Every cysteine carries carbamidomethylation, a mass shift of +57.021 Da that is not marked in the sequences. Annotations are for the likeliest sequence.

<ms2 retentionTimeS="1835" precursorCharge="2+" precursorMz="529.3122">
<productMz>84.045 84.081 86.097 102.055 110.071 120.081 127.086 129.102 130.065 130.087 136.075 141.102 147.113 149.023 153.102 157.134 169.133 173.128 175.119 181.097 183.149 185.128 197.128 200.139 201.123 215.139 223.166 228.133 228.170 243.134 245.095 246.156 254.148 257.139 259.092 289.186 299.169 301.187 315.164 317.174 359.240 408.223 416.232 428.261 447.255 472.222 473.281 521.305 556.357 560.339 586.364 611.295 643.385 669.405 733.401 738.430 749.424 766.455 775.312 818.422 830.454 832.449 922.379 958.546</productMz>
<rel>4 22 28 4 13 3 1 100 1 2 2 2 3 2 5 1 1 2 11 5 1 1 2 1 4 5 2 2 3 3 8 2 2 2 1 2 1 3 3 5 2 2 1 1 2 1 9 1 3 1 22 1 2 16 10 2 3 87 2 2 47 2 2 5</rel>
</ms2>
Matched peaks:
175.119: y1
246.156: y2
359.240: y3
473.281: y4
586.364: y5
733.401: y6
830.454: y7
958.546: y8
228.170: b2
669.405: y6-CH4SO
766.455: y7-CH4SO
299.169: int(NIA)
472.222: int(PM(+15.99)LN)
84.081: immonium K-NH3
86.097: immonium L/I
Top hit: VKPM(+15.99)LNIAR (prob. 99%)
Modified residues: oxidation on M4
Theoretical neutral mass: 1056.6114 Da
Mass error: -1.5 ppm
Intensity explained: 54%
Cleavages seen: 8 of 8
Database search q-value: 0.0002
Observed mass: 1056.610 Da

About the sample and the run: Derived from Schistosoma mansoni. Sample conditions: material: male posterior third (back end); time: adult, 45 days after mouse infection; sex: male. The protease here was trypsin.